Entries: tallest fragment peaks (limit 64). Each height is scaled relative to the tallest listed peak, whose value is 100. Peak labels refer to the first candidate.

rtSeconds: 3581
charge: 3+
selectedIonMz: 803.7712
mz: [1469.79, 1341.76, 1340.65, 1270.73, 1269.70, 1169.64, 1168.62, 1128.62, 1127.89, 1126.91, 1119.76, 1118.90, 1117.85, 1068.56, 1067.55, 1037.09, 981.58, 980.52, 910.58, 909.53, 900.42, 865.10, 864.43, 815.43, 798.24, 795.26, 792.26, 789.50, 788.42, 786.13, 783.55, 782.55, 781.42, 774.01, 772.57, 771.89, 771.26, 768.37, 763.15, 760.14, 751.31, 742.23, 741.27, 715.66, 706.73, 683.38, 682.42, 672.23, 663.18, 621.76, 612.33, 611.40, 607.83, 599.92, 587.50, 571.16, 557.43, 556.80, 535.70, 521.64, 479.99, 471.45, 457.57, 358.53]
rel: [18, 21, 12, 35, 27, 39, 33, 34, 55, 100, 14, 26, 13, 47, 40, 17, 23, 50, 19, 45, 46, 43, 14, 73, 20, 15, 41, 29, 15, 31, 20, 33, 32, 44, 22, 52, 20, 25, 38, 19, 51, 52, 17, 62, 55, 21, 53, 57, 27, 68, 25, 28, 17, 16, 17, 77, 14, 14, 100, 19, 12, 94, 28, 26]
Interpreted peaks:
m/z 611.40: y4
m/z 682.42: y5 +A
m/z 781.42: y6 +V
m/z 909.53: y7 +Q
m/z 980.52: y8 +A
m/z 1067.55: y9 +S
m/z 1168.62: y10 +T
m/z 1269.70: y11 +T
m/z 1340.65: y12 +A
m/z 587.50: b1 +[TMT6plex]-K[TMT6plex]
m/z 358.53: b2^2+ +Q
m/z 471.45: b4^2+ +PE
m/z 571.16: b6^2+ +QA
m/z 672.23: b8^2+ +TT
m/z 715.66: b9^2+ +S
m/z 751.31: b10^2+ +A
m/z 815.43: b11^2+ +Q
m/z 864.43: b12^2+ +V
m/z 900.42: b13^2+ +A
m/z 663.18: b8-H2O^2+
m/z 683.38: y5 isotope
m/z 910.58: y7 isotope
m/z 981.58: y8 isotope
Putative peptide: [TMT6plex]-K[TMT6plex]QPEQATTSAQVAC[Carbamidomethyl]LYR (prob. 0.99)
PTMs: a TMT 6/10/11-plex tag on the N-terminus, a TMT 6/10/11-plex tag on K1 and carbamidomethylation on C14; Chemical formula: C98[13C]8H175N27[15N]2O32S; Theoretical neutral mass: 2408.2888 Da; Error: +1.2 ppm; Protein's organism: Homo sapiens; Measured neutral mass: 2408.292 Da

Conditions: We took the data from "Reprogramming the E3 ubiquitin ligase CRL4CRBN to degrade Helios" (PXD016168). The biological source of the sample is Homo sapiens. Conditions of this sample: run type: fraction series; strain: Jurkat; material: cells; health: T-cell acute lymphoblastic leukemia cell line; time: 4 hours; tmt channels: vehicle (DMSO) x3, ALV1 1 µM, ALV2 1 µM; fraction: 21. Cleavage enzyme: trypsin. Fragmentation by CID; spectra measured on Orbitrap Fusion Lumos. Expect fragment mass errors of up to 0.5 m/z.